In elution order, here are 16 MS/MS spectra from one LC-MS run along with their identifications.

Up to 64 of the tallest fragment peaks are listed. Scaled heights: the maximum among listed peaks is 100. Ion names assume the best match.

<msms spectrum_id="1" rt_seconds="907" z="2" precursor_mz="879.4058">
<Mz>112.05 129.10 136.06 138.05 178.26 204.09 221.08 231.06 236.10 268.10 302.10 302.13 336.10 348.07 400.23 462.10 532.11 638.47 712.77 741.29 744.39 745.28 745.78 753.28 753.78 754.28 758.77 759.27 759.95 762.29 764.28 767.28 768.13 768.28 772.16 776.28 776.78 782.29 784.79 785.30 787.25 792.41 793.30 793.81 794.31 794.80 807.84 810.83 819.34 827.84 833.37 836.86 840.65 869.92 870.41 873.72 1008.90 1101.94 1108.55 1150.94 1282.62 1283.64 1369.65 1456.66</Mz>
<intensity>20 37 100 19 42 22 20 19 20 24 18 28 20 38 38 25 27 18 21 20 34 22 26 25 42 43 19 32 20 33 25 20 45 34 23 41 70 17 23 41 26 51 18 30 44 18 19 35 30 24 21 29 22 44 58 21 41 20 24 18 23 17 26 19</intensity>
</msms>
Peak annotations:
y3 +PQR 400.23
y7 792.41
y10 +SQT 1108.55
y12 +SS 1282.62
y13 +S 1369.65
y14 +S 1456.66
b3 +(ac)-STA 302.13
Peptide candidates:
* (ac)-STASSSSSQTPHSAPQR, probability 90%
Formula: C69H112N24O30; Theoretical neutral mass: 1756.7976 Da; Precursor mass error: -0.3 ppm; Matched intensity: 11%; Backbone bonds with an ion: 6 of 16

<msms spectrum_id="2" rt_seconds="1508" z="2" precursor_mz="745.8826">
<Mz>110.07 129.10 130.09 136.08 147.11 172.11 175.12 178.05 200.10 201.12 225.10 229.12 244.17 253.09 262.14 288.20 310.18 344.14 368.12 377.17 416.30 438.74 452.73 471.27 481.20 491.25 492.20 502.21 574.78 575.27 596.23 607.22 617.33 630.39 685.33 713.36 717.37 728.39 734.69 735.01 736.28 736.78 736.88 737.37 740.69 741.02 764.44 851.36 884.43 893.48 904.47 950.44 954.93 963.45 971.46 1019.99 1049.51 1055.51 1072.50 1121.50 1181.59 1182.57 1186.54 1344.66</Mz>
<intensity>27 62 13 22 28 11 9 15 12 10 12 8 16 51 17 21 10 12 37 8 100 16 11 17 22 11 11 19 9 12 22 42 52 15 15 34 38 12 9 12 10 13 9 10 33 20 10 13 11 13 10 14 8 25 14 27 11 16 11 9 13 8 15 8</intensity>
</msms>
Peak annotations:
y1 +K 147.11
y2 +Y 310.18
b4 471.27
b7 +PPV 764.44
b8 +E 893.48
b11 +NSS 1181.59
b12 +Y 1344.66
y1-H2O 129.10
y1-NH3 130.09
precursor-H2O++ 736.88
precursor-NH3++ 737.37
imm(Y) 136.08
Peptide candidates:
* RLSNPPVENSSYK, probability 90%
Formula: C64H103N19O22; Theoretical neutral mass: 1489.7525 Da; Precursor mass error: -1.2 ppm; Matched intensity: 18%; Backbone bonds with an ion: 5 of 12
Further peaks fit a co-eluting peptide: QAISIRDHMNTSAQGHSQEK [z=3] - b2 200.10, y4 491.25, y6 685.33, y8 884.43, y9 971.46, y10 1072.50, y11 1186.54

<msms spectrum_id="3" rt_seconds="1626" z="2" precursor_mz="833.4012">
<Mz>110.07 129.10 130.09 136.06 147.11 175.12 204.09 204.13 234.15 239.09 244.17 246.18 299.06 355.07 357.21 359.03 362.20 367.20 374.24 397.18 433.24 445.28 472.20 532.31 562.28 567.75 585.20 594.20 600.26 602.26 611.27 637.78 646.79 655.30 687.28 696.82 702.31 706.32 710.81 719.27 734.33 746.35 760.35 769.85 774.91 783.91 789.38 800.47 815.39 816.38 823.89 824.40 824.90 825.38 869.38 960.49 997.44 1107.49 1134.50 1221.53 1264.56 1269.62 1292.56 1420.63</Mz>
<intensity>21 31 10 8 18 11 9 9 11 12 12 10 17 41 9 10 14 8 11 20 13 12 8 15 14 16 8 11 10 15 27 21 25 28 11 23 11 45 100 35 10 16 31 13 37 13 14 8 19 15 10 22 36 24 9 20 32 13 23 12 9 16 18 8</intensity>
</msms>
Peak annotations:
y1 +K 147.11
y2 +V 246.18
y3 +Q 374.24
y4 +A 445.28
y5 +S 532.31
y8 +YQH 960.49
y11 +PPD 1269.62
b3 +(pyro)-QER 397.18
b6 +PPD 706.32
b7 +Y 869.38
b8 +Q 997.44
b9 +H 1134.50
b9++ 567.75
b10 +S 1221.53
b10++ 611.27
b11 +A 1292.56
b11++ 646.79
b12 +Q 1420.63
b12++ 710.81
b13++ +V 760.35
y1-H2O 129.10
y1-NH3 130.09
y3-NH3 357.21
b10-H2O++ 602.26
b11-H2O++ 637.78
b12-NH3++ 702.31
a11 1264.56
precursor-H2O++ 824.40
precursor-NH3++ 824.90
imm(H) 110.07
Peptide candidates:
* (pyro)-QERPPDYQHSAQVK, probability 99%
Formula: C72H108N22O24; Theoretical neutral mass: 1664.7907 Da; Precursor mass error: -1.7 ppm; Matched intensity: 56%; Backbone bonds with an ion: 9 of 13

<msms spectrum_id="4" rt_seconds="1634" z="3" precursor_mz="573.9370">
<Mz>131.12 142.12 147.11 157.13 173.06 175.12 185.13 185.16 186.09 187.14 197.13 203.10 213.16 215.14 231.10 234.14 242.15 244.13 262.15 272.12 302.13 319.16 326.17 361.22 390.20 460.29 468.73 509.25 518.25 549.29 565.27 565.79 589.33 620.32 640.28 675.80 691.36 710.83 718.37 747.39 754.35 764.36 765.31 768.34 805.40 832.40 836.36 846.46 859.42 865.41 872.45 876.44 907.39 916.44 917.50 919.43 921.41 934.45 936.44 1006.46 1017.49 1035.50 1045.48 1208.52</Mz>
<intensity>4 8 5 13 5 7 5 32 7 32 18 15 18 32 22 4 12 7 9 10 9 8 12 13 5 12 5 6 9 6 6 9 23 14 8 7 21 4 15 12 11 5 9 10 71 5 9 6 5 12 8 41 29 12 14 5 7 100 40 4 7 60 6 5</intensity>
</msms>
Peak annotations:
y1 +R 175.12
y7 832.40
y8 +S 919.43
y9 +S 1006.46
y11 +SD 1208.52
y12++ +A 640.28
y13++ +A 675.80
y15++ +GQ 768.34
b2 +AL 185.13
b3 +G 242.15
a2 157.13
Peptide candidates:
* ALGQAASDSSGPEDMKR, probability 90%
Formula: C68H114N22O28S; Theoretical neutral mass: 1718.7894 Da; Precursor mass error: -0.1 ppm; Matched intensity: 9%; Backbone bonds with an ion: 9 of 16
Further peaks fit a co-eluting peptide: ITESEEVVSR [z=2] - b2 215.14, y2 262.15, y3 361.22, y4 460.29, y5 589.33, y6 718.37, y7 805.40, y8 934.45, y9 1035.50

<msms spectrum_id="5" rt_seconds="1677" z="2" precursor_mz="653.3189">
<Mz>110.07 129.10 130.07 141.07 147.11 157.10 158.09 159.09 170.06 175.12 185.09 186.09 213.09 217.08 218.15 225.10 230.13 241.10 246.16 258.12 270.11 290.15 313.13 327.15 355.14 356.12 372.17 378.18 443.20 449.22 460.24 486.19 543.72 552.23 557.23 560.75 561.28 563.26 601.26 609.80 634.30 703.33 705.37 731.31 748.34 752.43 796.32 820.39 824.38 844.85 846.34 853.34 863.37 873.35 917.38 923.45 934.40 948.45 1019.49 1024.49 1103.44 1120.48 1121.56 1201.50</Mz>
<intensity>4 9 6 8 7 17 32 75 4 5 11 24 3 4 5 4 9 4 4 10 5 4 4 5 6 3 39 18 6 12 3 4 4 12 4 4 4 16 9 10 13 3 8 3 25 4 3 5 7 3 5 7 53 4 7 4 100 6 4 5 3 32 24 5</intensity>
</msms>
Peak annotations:
y1 +K 147.11
y4 +PTD 460.24
y7 +YNS 824.38
y8 +V 923.45
y9 +T 1024.49
y11++ +PP 609.80
b2 +SP 185.09
y1-H2O 129.10
a2 157.10
Peptide candidates:
* SPPTVYNSPTDK, probability 90%
Formula: C57H88N14O21; Theoretical neutral mass: 1304.6248 Da; Precursor mass error: -1.2 ppm; Matched intensity: 10%; Backbone bonds with an ion: 7 of 11
Further peaks fit a co-eluting peptide: NAWADNANAC(cam)AK [z=2] - b2 186.09, y2 218.15, b3 372.17, y3 378.18, b4 443.20, y4 449.22, y5 563.26, y6 634.30, y7 748.34, y8 863.37, y9 934.40, y10 1120.48

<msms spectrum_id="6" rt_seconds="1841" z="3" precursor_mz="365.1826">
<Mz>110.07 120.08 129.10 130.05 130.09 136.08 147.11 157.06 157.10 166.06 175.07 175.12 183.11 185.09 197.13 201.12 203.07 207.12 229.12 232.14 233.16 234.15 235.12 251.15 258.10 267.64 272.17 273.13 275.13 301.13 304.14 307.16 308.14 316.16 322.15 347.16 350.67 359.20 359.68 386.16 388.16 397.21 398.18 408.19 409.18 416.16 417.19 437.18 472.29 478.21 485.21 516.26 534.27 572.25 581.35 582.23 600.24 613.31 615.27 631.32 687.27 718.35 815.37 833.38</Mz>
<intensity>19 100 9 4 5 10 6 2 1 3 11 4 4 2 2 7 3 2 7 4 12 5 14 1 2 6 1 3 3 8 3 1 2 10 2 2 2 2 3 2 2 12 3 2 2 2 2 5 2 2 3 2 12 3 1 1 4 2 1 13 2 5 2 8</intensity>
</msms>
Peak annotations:
y1 +K 147.11
y2 +S 234.15
y3 +Y 397.21
y4 +H 534.27
y4++ 267.64
y5 +P 631.32
y5++ 316.16
y6 +S 718.35
y6++ 359.68
y7 +D 833.38
y7++ 417.19
y1-H2O 129.10
y1-NH3 130.09
y4-H2O 516.26
y5-H2O 613.31
y5-H2O++ 307.16
y6-H2O++ 350.67
y7-H2O 815.37
y7-H2O++ 408.19
a2 233.16
int. SP-CO 157.10
int. DS-CO 175.07
int. SP 185.09
int. LD-CO 201.12
int. DS 203.07
int. PH-CO 207.12
int. LD 229.12
int. PH 235.12
int. HY-CO 273.13
int. HY 301.13
int. SPH-H2O 304.14
int. SPH 322.15
int. HYS 388.16
int. PHY 398.18
int. DSPH 437.18
int. SPHY 485.21
imm(H) 110.07
imm(F) 120.08
imm(Y) 136.08
Peptide candidates:
* FLDSPHYSK, probability 99%
Formula: C51H72N12O15; Theoretical neutral mass: 1092.5240 Da; Precursor mass error: +1.8 ppm; Matched intensity: 85%; Backbone bonds with an ion: 7 of 8

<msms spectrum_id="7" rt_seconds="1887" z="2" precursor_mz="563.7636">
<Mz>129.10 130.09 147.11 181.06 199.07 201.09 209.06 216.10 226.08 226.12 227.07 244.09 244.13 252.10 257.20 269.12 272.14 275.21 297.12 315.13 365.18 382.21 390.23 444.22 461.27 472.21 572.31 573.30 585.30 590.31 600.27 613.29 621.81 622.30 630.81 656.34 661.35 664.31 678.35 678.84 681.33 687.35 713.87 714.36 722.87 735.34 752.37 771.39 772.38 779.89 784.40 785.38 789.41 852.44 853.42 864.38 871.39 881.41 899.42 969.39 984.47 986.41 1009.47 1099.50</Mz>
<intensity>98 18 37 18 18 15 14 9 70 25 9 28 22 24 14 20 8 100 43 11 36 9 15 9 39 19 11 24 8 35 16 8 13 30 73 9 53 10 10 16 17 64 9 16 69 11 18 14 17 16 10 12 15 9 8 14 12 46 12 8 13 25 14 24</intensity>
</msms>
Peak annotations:
y1 +K 147.11
y7 852.44
y1-H2O 129.10
y1-NH3 130.09
Peptide candidates:
* NC(cam)SYNVIEK, probability 90%
Formula: C47H75N13O17S; Theoretical neutral mass: 1125.5125 Da; Precursor mass error: +0.2 ppm; Matched intensity: 11%; Backbone bonds with an ion: 2 of 8
Further peaks fit a co-eluting peptide: ENAIDRAEQAEADKK [z=3] - b2 244.09, y2 275.21, b3 315.13, y3 390.23, y4 461.27, y5 590.31, y6 661.35, y7 789.41, b8 899.42

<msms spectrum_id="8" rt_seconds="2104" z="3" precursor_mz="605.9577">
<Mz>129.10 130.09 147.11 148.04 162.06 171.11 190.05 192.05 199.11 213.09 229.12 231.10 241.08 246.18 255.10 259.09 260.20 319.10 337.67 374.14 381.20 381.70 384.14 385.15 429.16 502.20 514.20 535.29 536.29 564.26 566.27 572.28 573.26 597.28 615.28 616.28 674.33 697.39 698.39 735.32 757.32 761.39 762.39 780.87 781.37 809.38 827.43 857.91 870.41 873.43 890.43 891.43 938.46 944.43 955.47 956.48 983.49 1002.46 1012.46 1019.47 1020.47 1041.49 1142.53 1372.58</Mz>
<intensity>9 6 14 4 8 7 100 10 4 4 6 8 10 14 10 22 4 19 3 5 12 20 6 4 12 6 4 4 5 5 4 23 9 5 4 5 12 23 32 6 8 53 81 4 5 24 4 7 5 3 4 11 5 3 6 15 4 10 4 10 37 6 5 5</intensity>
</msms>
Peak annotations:
y1 +K 147.11
y2 +V 246.18
y6 674.33
y6++ 337.67
y13++ 780.87
y14++ +G 809.38
y15++ +P 857.91
y15+++ 572.28
b2 +TP 199.11
b10 1142.53
y1-H2O 129.10
y1-NH3 130.09
a2 171.11
y13++ isotope 781.37
Peptide candidates:
* TPGTEEREEIPSEDVK, probability 90%
Formula: C75H122N20O32; Theoretical neutral mass: 1814.8534 Da; Precursor mass error: -1.2 ppm; Matched intensity: 18%; Backbone bonds with an ion: 6 of 15

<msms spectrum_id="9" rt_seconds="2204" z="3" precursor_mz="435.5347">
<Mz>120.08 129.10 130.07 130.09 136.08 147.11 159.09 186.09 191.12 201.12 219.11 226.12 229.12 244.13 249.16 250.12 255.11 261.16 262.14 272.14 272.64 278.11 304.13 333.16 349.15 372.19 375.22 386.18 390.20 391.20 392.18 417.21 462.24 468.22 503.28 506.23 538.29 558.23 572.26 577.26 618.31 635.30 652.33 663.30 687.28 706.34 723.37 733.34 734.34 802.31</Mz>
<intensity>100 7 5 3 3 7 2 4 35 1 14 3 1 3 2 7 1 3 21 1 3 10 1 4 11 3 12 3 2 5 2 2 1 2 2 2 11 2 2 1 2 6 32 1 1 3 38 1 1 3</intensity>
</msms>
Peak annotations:
y1 +K 147.11
y2 +N 261.16
y3 +E 390.20
y4 +I 503.28
y5 +D 618.31
y6 +D 733.34
b2 +DR 272.14
b3 +N 386.18
b4 +W 572.26
b5 +D 687.28
b6 +D 802.31
y1-H2O 129.10
y1-NH3 130.09
y2-NH3 244.13
y3-H2O 372.19
b2-NH3 255.11
imm(W) 159.09
Peptide candidates:
* DRNWDDIENK, probability 90%
Formula: C54H81N17O21; Theoretical neutral mass: 1303.5793 Da; Precursor mass error: +2.3 ppm; Matched intensity: 12%; Backbone bonds with an ion: 8 of 9
Further peaks fit a co-eluting peptide: FANYIDK [z=2] - b2 219.11, y2 262.14, b3 333.16, y3 375.22, y4 538.29, y5 652.33, y6 723.37

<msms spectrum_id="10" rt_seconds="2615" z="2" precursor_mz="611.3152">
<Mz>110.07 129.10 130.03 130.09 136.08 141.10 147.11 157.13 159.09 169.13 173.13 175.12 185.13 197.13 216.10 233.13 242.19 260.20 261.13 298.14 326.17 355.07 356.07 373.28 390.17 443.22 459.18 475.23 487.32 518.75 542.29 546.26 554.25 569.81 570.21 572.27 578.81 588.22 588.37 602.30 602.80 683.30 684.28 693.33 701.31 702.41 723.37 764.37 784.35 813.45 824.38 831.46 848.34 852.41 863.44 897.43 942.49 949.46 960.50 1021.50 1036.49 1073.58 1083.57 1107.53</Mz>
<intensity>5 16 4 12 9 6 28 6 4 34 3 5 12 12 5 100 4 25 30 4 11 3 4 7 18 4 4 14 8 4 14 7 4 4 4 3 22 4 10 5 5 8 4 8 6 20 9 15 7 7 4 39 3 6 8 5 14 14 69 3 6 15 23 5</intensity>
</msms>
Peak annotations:
y1 +R 175.12
y6 546.26
y7 +F 693.33
y8 +A 764.37
y9 +V 863.44
y11 +SA 1021.50
a2 173.13
precursor-NH3++ 602.80
Peptide candidates:
* LSSAVAFGGGEAR, probability 90%
Formula: C52H84N16O18; Theoretical neutral mass: 1220.6149 Da; Precursor mass error: +0.7 ppm; Matched intensity: 7%; Backbone bonds with an ion: 6 of 12
Further peaks fit a co-eluting peptide: M(ox)LEENTNILK [z=2] - y1 147.11, y2 260.20, b2 261.13, y3 373.28, b3 390.17, y4 487.32, y5 588.37, y6 702.41, y7 831.46, b7 848.34, y8 960.50, y9 1073.58

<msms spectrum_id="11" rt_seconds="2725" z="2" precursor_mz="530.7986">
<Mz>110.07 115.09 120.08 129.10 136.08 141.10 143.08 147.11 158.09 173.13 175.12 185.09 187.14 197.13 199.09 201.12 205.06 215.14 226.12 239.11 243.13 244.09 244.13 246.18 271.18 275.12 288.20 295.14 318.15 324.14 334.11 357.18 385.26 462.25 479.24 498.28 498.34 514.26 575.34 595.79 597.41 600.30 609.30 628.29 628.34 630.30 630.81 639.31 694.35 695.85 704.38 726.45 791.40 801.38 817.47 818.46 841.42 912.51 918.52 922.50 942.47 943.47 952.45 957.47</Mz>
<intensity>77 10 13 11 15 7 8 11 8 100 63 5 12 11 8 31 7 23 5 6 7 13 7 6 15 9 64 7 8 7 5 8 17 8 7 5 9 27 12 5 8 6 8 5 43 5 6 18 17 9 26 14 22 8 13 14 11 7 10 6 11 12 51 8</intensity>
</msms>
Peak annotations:
y1 +K 147.11
y2 +V 246.18
y4 +SE 462.25
y5 +L 575.34
y6 +E 704.38
y7 +L 817.47
y8 +T 918.52
b2 +AA 143.08
b3 +T 244.13
y1-H2O 129.10
b3-H2O 226.12
a2 115.09
Peptide candidates:
* AATLELSEVK, probability 90%
Formula: C46H81N11O17; Theoretical neutral mass: 1059.5812 Da; Precursor mass error: +1.4 ppm; Matched intensity: 12%; Backbone bonds with an ion: 7 of 9

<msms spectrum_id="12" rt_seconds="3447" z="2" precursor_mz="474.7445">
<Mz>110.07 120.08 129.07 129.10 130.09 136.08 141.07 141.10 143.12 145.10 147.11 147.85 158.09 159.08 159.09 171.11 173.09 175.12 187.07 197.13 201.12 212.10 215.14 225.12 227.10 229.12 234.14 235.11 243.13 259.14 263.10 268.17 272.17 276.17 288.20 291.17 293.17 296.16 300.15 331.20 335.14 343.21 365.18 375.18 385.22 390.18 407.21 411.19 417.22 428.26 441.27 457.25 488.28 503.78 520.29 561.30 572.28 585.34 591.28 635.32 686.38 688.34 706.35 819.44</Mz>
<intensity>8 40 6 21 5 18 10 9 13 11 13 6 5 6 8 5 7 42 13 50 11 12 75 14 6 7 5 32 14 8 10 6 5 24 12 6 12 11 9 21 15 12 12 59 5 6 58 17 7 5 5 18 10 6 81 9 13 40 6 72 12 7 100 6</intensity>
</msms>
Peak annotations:
y1 +R 175.12
y2 +T 276.17
y3 +M 407.21
y4 +L 520.29
y5 +D 635.32
y6 +A 706.35
y7 +L 819.44
b2 +EL 243.13
y1-NH3 158.09
y2-NH3 259.14
y3-NH3 390.18
y6-H2O 688.34
b2-H2O 225.12
b3-H2O 296.16
b4-H2O 411.19
a2 215.14
int. AD-CO 159.08
int. AD 187.07
int. DL-CO 201.12
int. DL 229.12
int. LAD 300.15
Peptide candidates:
* ELADLMTR, probability 99%
Formula: C39H69N11O14S; Theoretical neutral mass: 947.4746 Da; Precursor mass error: -0.2 ppm; Matched intensity: 50%; Backbone bonds with an ion: 7 of 7

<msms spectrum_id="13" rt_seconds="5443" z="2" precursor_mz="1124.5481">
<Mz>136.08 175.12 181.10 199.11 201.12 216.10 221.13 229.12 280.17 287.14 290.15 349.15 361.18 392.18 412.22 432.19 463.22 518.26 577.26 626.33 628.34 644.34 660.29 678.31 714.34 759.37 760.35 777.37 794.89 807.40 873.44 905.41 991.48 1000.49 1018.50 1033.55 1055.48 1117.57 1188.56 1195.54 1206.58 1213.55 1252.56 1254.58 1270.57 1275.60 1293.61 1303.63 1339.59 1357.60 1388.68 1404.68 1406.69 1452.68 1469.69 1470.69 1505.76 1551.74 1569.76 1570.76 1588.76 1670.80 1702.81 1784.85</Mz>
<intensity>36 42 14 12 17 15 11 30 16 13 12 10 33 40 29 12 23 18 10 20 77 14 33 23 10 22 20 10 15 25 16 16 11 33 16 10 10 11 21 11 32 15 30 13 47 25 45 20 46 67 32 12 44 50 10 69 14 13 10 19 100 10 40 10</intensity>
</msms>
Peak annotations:
y5 518.26
y8 +C(cam)QV 905.41
y9 +I 1018.50
y10 +V 1117.57
y12 +GE 1303.63
y13 +T 1404.68
y15 +PS 1588.76
y15++ 794.89
y16 +N 1702.81
y19++ +PTV 1000.49
y15-H2O 1570.76
y19-H2O++ 991.48
b17-NH3 1784.85
a2 221.13
int. PTVN 412.22
Peptide candidates:
* TFPTVNPSTGEVIC(cam)QVAEGNK, probability 90%
Formula: C96H154N26O34S; Theoretical neutral mass: 2247.0841 Da; Precursor mass error: -1.1 ppm; Matched intensity: 23%; Backbone bonds with an ion: 9 of 20

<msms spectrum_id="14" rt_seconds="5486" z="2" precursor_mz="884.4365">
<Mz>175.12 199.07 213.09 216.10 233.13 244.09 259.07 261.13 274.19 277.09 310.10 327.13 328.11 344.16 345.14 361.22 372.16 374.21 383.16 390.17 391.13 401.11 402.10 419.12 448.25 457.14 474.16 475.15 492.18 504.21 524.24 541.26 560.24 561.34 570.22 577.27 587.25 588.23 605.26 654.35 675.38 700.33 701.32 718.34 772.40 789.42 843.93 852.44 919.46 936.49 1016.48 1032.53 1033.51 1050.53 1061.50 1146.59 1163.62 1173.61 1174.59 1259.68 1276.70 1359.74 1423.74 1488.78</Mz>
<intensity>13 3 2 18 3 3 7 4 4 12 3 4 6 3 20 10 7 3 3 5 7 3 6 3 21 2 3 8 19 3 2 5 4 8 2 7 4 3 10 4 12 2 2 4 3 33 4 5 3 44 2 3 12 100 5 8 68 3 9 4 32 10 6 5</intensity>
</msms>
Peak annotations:
y1 +R 175.12
y2 +V 274.19
y3 +S 361.22
y4 +S 448.25
y5 +L 561.34
y6 +N 675.38
y7 +N 789.42
y8 +F 936.49
y9 +N 1050.53
y10 +L 1163.62
y11 +L 1276.70
y12 +M(ox) 1423.74
b2 +TN 216.10
b3 +E 345.14
b4 +M(ox) 492.18
b5 +L 605.26
b6 +L 718.34
y7-NH3 772.40
y8-NH3 919.46
y9-H2O 1032.53
y9-NH3 1033.51
y10-NH3 1146.59
y11-NH3 1259.68
y12-CH4SO 1359.74
y13-CH4SO 1488.78
b2-NH3 199.07
b3-H2O 327.13
b3-NH3 328.11
b4-H2O 474.16
b4-NH3 475.15
b5-CH4SO 541.26
b5-H2O 587.25
b5-NH3 588.23
b6-CH4SO 654.35
b6-H2O 700.33
b6-NH3 701.32
a5 577.27
precursor-CH4SO++ 852.44
int. M(ox)L-CO 233.13
int. NE 244.09
int. EM(ox)-H2O 259.07
int. M(ox)L 261.13
int. EM(ox) 277.09
int. EM(ox)L-H2O 372.16
int. M(ox)LL 374.21
int. EM(ox)L 390.17
int. NEM(ox) 391.13
int. NEM(ox)L 504.21
Peptide candidates:
* TNEM(ox)LLNFNNLSSVR, probability 99%
Formula: C74H122N22O26S; Theoretical neutral mass: 1766.8621 Da; Precursor mass error: -2.1 ppm; Matched intensity: 91%; Backbone bonds with an ion: 13 of 14

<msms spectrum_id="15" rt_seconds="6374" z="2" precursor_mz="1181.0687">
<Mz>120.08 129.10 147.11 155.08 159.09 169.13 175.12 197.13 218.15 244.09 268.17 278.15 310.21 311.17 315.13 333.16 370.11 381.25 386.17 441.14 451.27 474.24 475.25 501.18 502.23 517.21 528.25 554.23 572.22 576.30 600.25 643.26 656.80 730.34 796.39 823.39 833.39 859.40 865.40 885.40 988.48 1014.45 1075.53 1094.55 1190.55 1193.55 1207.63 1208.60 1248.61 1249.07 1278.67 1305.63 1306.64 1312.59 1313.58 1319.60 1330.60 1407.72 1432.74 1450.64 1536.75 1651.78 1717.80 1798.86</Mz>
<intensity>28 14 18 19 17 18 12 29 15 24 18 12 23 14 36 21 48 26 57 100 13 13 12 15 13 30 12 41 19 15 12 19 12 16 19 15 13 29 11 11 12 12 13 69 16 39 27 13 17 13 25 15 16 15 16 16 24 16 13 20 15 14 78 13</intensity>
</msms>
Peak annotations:
y1 +K 147.11
y2 +M 278.15
y7 865.40
y11 1248.61
y13 +AL 1432.74
y1-H2O 129.10
Peptide candidates:
* DLLEEDDVALANVVMQEAQMK, probability 90%
Formula: C99H165N25O37S2; Theoretical neutral mass: 2360.1240 Da; Precursor mass error: -0.5 ppm; Matched intensity: 6%; Backbone bonds with an ion: 5 of 20

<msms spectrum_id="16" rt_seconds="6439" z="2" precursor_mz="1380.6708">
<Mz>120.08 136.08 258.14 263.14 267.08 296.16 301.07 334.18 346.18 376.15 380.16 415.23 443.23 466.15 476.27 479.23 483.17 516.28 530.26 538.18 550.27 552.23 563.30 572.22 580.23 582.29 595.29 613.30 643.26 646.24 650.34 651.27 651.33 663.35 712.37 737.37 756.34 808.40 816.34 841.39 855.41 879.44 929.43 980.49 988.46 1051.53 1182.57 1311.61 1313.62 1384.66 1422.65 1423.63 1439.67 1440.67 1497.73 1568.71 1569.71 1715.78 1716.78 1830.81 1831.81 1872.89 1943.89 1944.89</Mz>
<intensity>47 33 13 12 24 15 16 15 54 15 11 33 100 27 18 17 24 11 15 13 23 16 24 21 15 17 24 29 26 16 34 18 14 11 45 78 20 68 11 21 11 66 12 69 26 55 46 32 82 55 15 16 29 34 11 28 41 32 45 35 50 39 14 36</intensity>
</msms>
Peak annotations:
y5 582.29
y7 +MQ 841.39
y8 +F 988.46
y11 +PEV 1313.62
y12 +A 1384.66
y13 +I 1497.73
y16 +PDY 1872.89
b3 +(pyro)-QLA 296.16
b4 +F 443.23
b5 +S 530.26
b6-H2O 613.30
b7-H2O 712.37
a4 415.23
int. TVG 258.14
int. PDY 376.15
imm(F) 120.08
imm(Y) 136.08
Peptide candidates:
* (pyro)-QLAFSTVGTPDYIAPEVFMQTGYNK, probability 90%
Formula: C127H186N28O39S; Theoretical neutral mass: 2759.3153 Da; Precursor mass error: +4.3 ppm; Matched intensity: 31%; Backbone bonds with an ion: 10 of 24

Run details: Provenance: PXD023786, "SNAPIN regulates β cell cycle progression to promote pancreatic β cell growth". In terms of species, the sample is from Mus musculus. Anti-Flag immunoprecipitation eluates from Min6 cells were reduced with DTT, alkylated with iodoacetamide, digested with trypsin on 10 kDa filters (FASP), desalted on StageTips, and analysed by shotgun LC-MS/MS on an Orbitrap Fusion Lumos. The sample: strain: Min6; material: pancreatic beta cell line cells; treatment: anti-Flag pull-down; extract: Flag immunoprecipitation eluate. Enzyme: trypsin. Spectra were acquired by HCD fragmentation; the instrument was Orbitrap Fusion Lumos.